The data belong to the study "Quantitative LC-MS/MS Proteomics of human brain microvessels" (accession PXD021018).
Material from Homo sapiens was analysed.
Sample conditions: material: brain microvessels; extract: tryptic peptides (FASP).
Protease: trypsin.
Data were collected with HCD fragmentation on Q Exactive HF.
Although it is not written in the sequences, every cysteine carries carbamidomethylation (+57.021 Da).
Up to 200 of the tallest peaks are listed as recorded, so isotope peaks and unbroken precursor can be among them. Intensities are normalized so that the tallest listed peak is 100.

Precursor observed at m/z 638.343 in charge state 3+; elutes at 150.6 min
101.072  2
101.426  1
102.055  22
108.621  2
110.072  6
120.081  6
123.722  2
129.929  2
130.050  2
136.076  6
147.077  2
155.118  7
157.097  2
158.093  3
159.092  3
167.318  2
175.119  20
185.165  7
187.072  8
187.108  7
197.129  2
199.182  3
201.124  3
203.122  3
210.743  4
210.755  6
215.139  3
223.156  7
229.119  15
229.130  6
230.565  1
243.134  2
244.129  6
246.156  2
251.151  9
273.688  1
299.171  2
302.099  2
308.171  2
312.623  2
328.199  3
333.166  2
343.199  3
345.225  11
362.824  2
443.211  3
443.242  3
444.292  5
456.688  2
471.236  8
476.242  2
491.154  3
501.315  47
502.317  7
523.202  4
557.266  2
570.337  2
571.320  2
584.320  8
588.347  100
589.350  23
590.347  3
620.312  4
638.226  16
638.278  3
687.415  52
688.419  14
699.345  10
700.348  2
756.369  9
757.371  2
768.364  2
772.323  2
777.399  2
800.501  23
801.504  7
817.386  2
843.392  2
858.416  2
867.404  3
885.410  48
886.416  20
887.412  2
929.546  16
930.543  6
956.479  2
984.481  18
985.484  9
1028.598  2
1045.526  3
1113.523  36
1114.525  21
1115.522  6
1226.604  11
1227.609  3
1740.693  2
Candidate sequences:
1. HLGYLDGEVELVSGVVAR, high, 99%
Modified residues: none
Molecular formula: C85H137N23O27
Monoisotopic mass: 1912.0054 Da
Matched intensity: 85%
Backbone bonds with an ion: 16 of 17
Protein match: Synaptic vesicle membrane protein VAT-1 homolog (VAT1, Q99536)
Neutral mass: 1912.007 Da
Marked peaks: 175.119 (y1); 246.156 (y2); 345.225 (y3); 444.292 (y4); 501.315 (y5); 588.347 (y6); 687.415 (y7); 800.501 (y8); 929.546 (y9); 251.151 (b2); 308.171 (b3); 471.236 (b4); 584.320 (b5); 699.345 (b6); 756.369 (b7); 885.410 (b8); 443.211 (b8++); 984.481 (b9); 1113.523 (b10); 557.266 (b10++); 1226.604 (b11); 158.093 (y1-NH3); 229.130 (y2-NH3); 328.199 (y3-NH3); 570.337 (y6-H2O); 571.320 (y6-NH3); 867.404 (b8-H2O); 223.156 (a2); 443.242 (a4); 956.479 (a9); 157.097 (int(GV)); 187.072 (int(GE)); 187.108 (int(VS)); 201.124 (int(LD-CO)); 215.139 (int(EL-CO)); 229.119 (int(LD)); 243.134 (int(EL)); 244.129 (int(VSG)); 302.099 (int(DGE)); 343.199 (int(VSGV)); 102.055 (imm(E)); 110.072 (imm(H)); 136.076 (imm(Y)); 502.317 (y5 iso1); 589.350 (y6 iso1); 688.419 (y7 iso1); 700.348 (b6 iso1); 757.371 (b7 iso1); 801.504 (y8 iso1); 886.416 (b8 iso1); 887.412 (b8 iso2); 930.543 (y9 iso1); 985.484 (b9 iso1); 1114.525 (b10 iso1); 1115.522 (b10 iso2); 1227.609 (b11 iso1)